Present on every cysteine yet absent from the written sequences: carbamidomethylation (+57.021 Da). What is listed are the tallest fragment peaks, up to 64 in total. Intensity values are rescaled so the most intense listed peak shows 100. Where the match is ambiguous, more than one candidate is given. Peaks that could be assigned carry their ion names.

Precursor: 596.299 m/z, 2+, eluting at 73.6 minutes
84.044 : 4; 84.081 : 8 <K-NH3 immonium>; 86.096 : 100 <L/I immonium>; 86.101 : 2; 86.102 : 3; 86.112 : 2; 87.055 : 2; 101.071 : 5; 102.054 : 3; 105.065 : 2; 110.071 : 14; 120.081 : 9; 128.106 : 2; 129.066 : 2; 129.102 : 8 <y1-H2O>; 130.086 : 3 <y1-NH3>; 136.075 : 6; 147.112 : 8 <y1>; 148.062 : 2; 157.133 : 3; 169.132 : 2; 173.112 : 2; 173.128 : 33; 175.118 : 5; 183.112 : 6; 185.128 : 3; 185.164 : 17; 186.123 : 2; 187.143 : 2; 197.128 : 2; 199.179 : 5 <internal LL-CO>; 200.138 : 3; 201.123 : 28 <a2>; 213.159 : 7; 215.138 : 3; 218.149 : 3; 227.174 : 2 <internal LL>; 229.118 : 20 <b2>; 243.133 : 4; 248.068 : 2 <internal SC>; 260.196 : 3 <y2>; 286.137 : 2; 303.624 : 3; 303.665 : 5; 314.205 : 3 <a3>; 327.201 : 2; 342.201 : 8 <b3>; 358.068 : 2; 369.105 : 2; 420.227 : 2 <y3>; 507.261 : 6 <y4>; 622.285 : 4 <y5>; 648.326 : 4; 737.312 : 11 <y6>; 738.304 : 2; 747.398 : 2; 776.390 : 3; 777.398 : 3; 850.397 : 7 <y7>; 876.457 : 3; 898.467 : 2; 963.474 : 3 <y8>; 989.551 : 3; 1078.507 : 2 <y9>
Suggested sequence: IDLLDDSCIK [99%]
Theoretical neutral mass: 1190.5853 Da | Intensity explained: 55% | Bonds covered: 9 of 9 | Measured neutral mass: 1190.583 Da | Stretches of unproven order: none

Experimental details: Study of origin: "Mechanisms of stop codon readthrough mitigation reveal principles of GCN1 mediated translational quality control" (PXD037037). The study covers Caenorhabditis elegans and Homo sapiens. Cleaved with trypsin. MS instrument: Q Exactive HF | fragmentation: HCD.